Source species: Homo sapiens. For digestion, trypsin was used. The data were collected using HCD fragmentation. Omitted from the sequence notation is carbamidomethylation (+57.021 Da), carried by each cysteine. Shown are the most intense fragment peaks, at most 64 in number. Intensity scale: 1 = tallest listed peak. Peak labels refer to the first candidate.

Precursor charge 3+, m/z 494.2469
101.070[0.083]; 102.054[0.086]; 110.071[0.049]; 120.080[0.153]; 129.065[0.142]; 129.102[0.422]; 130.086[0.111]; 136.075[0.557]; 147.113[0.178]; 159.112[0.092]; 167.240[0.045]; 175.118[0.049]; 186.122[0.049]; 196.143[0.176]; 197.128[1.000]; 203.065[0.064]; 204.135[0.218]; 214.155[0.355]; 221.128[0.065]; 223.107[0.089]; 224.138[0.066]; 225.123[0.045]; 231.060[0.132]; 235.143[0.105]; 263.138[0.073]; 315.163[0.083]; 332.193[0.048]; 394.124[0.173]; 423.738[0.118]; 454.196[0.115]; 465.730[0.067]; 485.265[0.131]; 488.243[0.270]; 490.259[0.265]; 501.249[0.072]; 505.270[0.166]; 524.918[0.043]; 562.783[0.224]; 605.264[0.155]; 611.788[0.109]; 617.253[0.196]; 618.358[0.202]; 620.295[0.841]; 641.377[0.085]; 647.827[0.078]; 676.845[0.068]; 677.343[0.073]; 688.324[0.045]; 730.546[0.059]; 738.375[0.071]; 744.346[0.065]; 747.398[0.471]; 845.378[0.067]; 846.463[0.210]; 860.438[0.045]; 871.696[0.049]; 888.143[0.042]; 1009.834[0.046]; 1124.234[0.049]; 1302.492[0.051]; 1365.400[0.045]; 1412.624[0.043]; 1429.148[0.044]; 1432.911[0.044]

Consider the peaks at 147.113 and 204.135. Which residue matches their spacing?
A difference of 57.022 is observed; it matches glycine (G), residue mass 57.021.

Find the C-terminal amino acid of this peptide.
The residue is lysine (K).

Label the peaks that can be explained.
620.295 (y11++), 136.075 (Imm-Y), 747.398 (y7+), 129.102 (y1-H2O+), 214.155 (a2+), 488.243 (precursor-H2O+++), 490.259 (y5+), 562.783 (y10++), 204.135 (y2+), 846.463 (y8+), 618.358 (y6+), 617.253 (b5-H2O+), 147.113 (y1+), 394.124 (int N[+0.9840]DY), 505.270 (y9++), 231.060 (int N[+0.9840]D), 423.738 (y8++), 454.196 (b4-H2O+), 130.086 (y1-NH3+), 611.788 (y11-NH3++), 235.143 (int YV-CO), 102.054 (Imm-E), 315.163 (y3-NH3+), 101.070 (a1+), 677.343 (y12++ isotope), 263.138 (int YV), 676.845 (y12++), 845.378 (b7-H2O+), 224.138 (b2-H2O+), 203.065 (int N[+0.9840]D-CO), 186.122 (y2-H2O+), 332.193 (y3+), 225.123 (b2-NH3+)

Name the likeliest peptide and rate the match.
QIN[+0.9840]DYVEKGTQGK
Confidence: firm, 99%

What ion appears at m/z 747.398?
The identity of the m/z 747.398 peak is y7+: the last 7 residues (EKGTQGK), charge 1+.